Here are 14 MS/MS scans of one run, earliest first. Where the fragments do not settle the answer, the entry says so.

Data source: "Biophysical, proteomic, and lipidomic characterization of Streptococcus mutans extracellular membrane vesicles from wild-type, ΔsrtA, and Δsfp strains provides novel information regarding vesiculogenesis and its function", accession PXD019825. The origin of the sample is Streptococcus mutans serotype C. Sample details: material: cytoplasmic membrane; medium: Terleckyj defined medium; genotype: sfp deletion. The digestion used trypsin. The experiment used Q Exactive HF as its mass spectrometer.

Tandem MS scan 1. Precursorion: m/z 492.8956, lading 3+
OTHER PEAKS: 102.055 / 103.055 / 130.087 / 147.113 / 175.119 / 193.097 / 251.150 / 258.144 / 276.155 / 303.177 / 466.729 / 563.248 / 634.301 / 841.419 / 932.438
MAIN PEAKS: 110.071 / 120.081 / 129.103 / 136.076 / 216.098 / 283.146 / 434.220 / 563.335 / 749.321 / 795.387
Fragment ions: 147.113 [y1+], 276.155 [y2+], 795.387 [y7+], 932.438 [y8+], 466.729 [y8++], 129.103 [y1-H2O+], 130.087 [y1-NH3+], 258.144 [y2-H2O+], 283.146 [a2+], 102.055 [imm. E], 110.071 [imm. H], 120.081 [imm. F], 136.076 [imm. Y]
Assignment: FYAYHGVFSEEK [fairly high, 90%]

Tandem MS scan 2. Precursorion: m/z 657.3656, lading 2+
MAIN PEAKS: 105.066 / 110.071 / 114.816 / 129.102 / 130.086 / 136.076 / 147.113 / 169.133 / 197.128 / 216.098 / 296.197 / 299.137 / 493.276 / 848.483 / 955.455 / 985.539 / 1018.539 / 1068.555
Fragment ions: 147.113 [y1+], 848.483 [y7+], 985.539 [y8+], 493.276 [y8++], 216.098 [b2+], 955.455 [b8+], 1068.555 [b9+], 129.102 [y1-H2O+], 130.086 [y1-NH3+], 110.071 [imm. H]
Assignment: SQIHFVENIVK [high, 99%]

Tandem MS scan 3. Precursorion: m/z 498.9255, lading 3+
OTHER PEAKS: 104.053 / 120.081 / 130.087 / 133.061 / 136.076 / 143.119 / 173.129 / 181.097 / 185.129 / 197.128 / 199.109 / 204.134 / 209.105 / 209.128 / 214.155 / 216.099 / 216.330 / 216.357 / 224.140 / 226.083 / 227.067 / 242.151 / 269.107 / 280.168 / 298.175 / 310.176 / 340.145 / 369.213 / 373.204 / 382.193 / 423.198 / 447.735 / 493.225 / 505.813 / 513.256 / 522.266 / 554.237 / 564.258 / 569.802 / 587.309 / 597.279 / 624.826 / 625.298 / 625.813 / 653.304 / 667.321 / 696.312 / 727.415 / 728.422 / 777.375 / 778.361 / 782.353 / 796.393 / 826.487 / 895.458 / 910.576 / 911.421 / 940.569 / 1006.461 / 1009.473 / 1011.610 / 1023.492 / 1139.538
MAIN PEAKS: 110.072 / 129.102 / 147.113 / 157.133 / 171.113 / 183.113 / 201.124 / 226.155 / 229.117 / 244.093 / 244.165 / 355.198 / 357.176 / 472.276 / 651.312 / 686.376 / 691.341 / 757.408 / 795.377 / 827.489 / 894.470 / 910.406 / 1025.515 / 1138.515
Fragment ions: 147.113 [y1+], 244.165 [y2+], 373.204 [y3+], 472.276 [y4+], 587.309 [y5+], 686.376 [y6+], 757.408 [y7+], 894.470 [y8+], 447.735 [y8++], 1025.515 [y9+], 513.256 [y9++], 569.802 [y10++], 691.341 [y12++], 229.117 [b2+], 357.176 [b3+], 1023.492 [b9+], 129.102 [y1-H2O+], 130.087 [y1-NH3+], 226.155 [y2-H2O+], 355.198 [y3-H2O+], 624.826 [y11-H2O++], 340.145 [b3-NH3+], 1006.461 [b9-NH3+], 201.124 [a2+], 143.119 [int(AV-CO)], 171.113 [int(AV)], 209.105 [int(HA)], 214.155 [int(QL-CO)], 216.099 [int(DQ-CO)], 242.151 [int(QL)], 244.093 [int(DQ)], 269.107 [int(MH)], 382.193 [int(LMH)], 423.198 [int(HAVD)], 104.053 [imm. M], 110.072 [imm. H]
Assignment: IDQLMHAVDVEPK [high, 99%]

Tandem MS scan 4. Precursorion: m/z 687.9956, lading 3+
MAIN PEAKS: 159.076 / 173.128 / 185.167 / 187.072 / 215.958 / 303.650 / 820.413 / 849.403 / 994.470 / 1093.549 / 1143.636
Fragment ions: 820.413 [y7+], 994.470 [y9+], 1093.549 [y10+], 187.072 [b2+], 159.076 [a2+]
Assignment: GESLTSGEHAVSSPFSQVDK [low, 60%]

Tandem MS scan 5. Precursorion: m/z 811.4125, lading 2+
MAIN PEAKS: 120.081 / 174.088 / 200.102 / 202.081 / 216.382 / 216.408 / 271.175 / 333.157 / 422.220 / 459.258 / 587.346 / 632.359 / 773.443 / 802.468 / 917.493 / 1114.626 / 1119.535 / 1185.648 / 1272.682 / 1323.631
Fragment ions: 422.220 [y4+], 632.359 [y6+], 802.468 [y8+], 917.493 [y9+], 459.258 [y9++], 1119.535 [y11+], 1323.631 [y13+], 200.102 [b3+], 120.081 [imm. F]
Assignment: AGAVGFSDDGIPLTSSK [fairly high, 90%]

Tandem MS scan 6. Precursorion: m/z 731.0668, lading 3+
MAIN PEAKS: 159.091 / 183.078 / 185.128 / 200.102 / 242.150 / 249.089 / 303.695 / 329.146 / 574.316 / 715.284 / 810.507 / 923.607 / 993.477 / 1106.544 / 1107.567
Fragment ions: 810.507 [y7+], 923.607 [y8+], 249.089 [b2+]
Assignment: M(+15.99)TIYNFSAGPAVLPKPVLEK [low, 60%]

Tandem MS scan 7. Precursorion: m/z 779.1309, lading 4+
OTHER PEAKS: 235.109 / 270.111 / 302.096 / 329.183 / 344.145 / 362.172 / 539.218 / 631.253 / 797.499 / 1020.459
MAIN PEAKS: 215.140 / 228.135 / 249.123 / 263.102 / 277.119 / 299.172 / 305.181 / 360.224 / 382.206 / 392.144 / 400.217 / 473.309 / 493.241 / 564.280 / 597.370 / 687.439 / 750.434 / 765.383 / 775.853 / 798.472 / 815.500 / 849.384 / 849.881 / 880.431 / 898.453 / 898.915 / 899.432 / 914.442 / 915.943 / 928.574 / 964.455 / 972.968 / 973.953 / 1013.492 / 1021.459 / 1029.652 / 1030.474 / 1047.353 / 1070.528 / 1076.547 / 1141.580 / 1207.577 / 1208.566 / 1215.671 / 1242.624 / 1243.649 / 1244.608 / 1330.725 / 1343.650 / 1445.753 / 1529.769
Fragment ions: 597.370 [y5+], 898.453 [y8+], 1013.492 [y9+], 1141.580 [y10+], 1242.624 [y11+], 1529.769 [y13+], 765.383 [y13++], 880.431 [y15++], 915.943 [y16++], 972.968 [y17++], 1208.566 [y22++], 299.172 [b3+], 400.217 [b4+], 964.455 [y17-NH3++], 382.206 [b4-H2O+], 302.096 [int(DDA)], 329.183 [int(TIN)]
Assignment: GQITINAGDDAINATEWTTKDDADLSHLK [fairly high, 90%]
Probable second peptide in the scan: LDDGETIQTIINVK [z=2] - 344.145 [b3+], 360.224 [y3+], 473.309 [y4+], 631.253 [b6+], 687.439 [y6+], 815.500 [y7+], 1330.725 [y12+], 1445.753 [y13+]

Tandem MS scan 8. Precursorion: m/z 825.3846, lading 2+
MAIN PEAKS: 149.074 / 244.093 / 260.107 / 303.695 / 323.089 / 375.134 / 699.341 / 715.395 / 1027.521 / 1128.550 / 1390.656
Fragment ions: 699.341 [y5+], 1027.521 [y8+], 1128.550 [y9+], 1390.656 [y11+], 260.107 [b2+], 375.134 [b3+], 244.093 [int(QD)]
Assignment: MQDFTSQLNQFYK [fairly high, 90%]

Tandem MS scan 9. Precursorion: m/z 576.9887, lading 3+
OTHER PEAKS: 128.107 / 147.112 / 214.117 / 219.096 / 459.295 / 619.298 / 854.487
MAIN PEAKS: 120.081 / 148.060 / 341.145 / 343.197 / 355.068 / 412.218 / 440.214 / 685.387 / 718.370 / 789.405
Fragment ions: 147.112 [y1+], 459.295 [y4+], 685.387 [y6+], 343.197 [y6++], 718.370 [b7+], 789.405 [b8+], 214.117 [int(NV)], 341.145 [int(PEN)], 440.214 [int(PENV)], 120.081 [imm. F]
Assignment: VTFEGALAAALPENVVK [fairly high, 90%]

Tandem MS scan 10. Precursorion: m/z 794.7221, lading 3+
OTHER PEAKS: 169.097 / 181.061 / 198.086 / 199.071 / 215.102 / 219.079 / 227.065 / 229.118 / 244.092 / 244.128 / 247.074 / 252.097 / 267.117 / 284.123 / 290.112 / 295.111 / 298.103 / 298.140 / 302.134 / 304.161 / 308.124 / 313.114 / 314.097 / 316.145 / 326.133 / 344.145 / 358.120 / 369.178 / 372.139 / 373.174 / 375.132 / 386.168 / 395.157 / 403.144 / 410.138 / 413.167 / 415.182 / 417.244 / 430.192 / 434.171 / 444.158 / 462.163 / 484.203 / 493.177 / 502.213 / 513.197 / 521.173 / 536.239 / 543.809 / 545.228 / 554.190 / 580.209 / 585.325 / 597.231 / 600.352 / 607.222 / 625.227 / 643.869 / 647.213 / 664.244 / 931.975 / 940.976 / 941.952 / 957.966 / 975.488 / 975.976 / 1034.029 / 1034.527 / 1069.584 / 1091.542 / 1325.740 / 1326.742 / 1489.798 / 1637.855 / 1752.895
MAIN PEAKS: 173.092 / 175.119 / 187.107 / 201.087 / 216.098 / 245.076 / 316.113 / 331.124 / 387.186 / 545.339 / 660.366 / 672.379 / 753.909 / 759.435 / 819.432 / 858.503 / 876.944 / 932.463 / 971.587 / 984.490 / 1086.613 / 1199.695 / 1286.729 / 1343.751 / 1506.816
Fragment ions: 175.119 [y1+], 304.161 [y2+], 417.244 [y3+], 545.339 [y4+], 660.366 [y5+], 759.435 [y6+], 858.503 [y7+], 971.587 [y8+], 1086.613 [y9+], 543.809 [y9++], 1199.695 [y10+], 600.352 [y10++], 1286.729 [y11+], 643.869 [y11++], 1343.751 [y12+], 672.379 [y12++], 1506.816 [y13+], 753.909 [y13++], 1637.855 [y14+], 819.432 [y14++], 1752.895 [y15+], 876.944 [y15++], 940.976 [y16++], 984.490 [y17++], 1034.029 [y18++], 1091.542 [y19++], 201.087 [b2+], 316.113 [b3+], 415.182 [b4+], 502.213 [b5+], 1069.584 [y9-NH3+], 1325.740 [y12-H2O+], 1489.798 [y13-NH3+], 931.975 [y16-H2O++], 932.463 [y16-NH3++], 975.488 [y17-H2O++], 975.976 [y17-NH3++], 298.103 [b3-H2O+], 484.203 [b5-H2O+], 173.092 [a2+], 387.186 [a4+], 169.097 [int(VS-H2O)], 187.107 [int(VS)], 198.086 [int(SQ-H2O)], 215.102 [int(DV)], 216.098 [int(SQ)], 219.079 [int(DM-CO)], 227.065 [int(ED-H2O)], 229.118 [int(ID)], 244.092 [int(QD)], 244.128 [int(DK)], 245.076 [int(ED)], 247.074 [int(DM)], 267.117 [int(MY-CO)], 284.123 [int(DVS-H2O)], 290.112 [int(YGS-H2O)], 295.111 [int(MY)], 302.134 [int(DVS)], 308.124 [int(YGS)], 313.114 [int(SQD-H2O)], 326.133 [int(EDV-H2O)], 331.124 [int(SQD)], 344.145 [int(EDV)], 373.174 [int(GSID)], 375.132 [int(QDM)], 410.138 [int(DMY)], 430.192 [int(DVSQ)], 462.163 [int(SQDM)], 1034.527 [y18++ M+1], 1326.742 [y12-H2O+ M+1]
Assignment: AEDVSQDMYGSIDLVVDKIER [high, 99%]

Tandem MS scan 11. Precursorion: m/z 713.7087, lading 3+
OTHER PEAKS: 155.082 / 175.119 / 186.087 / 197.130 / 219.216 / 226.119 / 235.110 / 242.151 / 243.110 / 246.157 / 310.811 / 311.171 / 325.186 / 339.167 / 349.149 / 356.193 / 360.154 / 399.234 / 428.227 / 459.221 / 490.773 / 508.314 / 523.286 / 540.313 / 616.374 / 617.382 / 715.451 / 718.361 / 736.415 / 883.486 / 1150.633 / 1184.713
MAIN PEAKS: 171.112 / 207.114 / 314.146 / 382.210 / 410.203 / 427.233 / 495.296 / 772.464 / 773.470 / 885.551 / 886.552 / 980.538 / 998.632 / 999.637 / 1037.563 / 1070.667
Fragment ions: 508.314 [y4+], 736.415 [y6+], 883.486 [y7+], 980.538 [y8+], 490.773 [y8++], 1037.563 [y9+], 1150.633 [y10+], 235.110 [b2+], 349.149 [b3+], 207.114 [a2+]
Assignment: AYNVNGLEQIGPFDITFIK [fairly high, 90%]
Probable second peptide in the scan: LGANAILGVSIAVAR [z=2] - 171.112 [b2+], 175.119 [y1+], 246.157 [y2+], 356.193 [b4+], 540.313 [b6+], 616.374 [y6+], 772.464 [y8+], 885.551 [y9+], 998.632 [y10+]

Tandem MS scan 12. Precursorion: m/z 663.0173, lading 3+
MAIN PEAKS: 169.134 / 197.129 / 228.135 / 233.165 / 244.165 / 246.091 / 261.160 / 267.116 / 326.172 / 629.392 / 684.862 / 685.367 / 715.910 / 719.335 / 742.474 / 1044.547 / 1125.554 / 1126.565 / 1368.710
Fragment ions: 244.165 [y2+], 1368.710 [y11+], 684.862 [y11++], 261.160 [b2+], 233.165 [a2+], 169.134 [int(PV-CO)], 197.129 [int(PV)], 228.135 [int(NL)], 246.091 [int(MN)], 326.172 [int(PVE)], 685.367 [y11++ M+1]
Assignment: FIMNLPVEFFDKYVPK [low, 60%]

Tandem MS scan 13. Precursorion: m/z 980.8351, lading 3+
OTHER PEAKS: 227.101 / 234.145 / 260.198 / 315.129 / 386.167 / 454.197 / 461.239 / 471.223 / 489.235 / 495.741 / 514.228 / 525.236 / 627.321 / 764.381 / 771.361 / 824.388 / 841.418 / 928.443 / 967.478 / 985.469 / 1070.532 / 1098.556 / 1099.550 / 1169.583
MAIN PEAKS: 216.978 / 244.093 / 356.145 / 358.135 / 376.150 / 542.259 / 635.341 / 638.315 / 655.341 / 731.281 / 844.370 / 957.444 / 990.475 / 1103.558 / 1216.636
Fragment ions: 260.198 [y2+], 635.341 [y5+], 764.381 [y6+], 990.475 [y8+], 495.741 [y8++], 1103.558 [y9+], 1216.636 [y10+], 358.135 [b4+], 471.223 [b5+], 542.259 [b6+], 655.341 [b7+], 841.418 [b8+], 928.443 [b9+], 985.469 [b10+], 1098.556 [b11+], 1169.583 [b12+], 454.197 [b5-NH3+], 525.236 [b6-NH3+], 638.315 [b7-NH3+], 824.388 [b8-NH3+], 227.101 [int(PE)], 244.093 [int(DQ)], 315.129 [int(ADQ)], 356.145 [int(PEE)], 376.150 [int(PYD)], 489.235 [int(PYDI)], 731.281 [int(PEEPYD)], 1099.550 [b11+ M+1]
Assignment: NAGDIALWSGIAAGADQIIIPEEPYDIK [high, 99%]

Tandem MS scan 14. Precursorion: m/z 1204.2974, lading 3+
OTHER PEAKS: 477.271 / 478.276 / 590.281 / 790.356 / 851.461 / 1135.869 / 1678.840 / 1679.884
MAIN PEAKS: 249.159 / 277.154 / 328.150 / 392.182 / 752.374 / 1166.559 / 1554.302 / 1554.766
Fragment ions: 752.374 [y6+], 851.461 [y7+], 277.154 [b2+], 392.182 [b3+], 249.159 [a2+], 328.150 [int(PET)], 590.281 [int(PETYV)]
Assignment: LYDIPETYVAELNLNALEAALKSDLVFEDITK [low, 60%]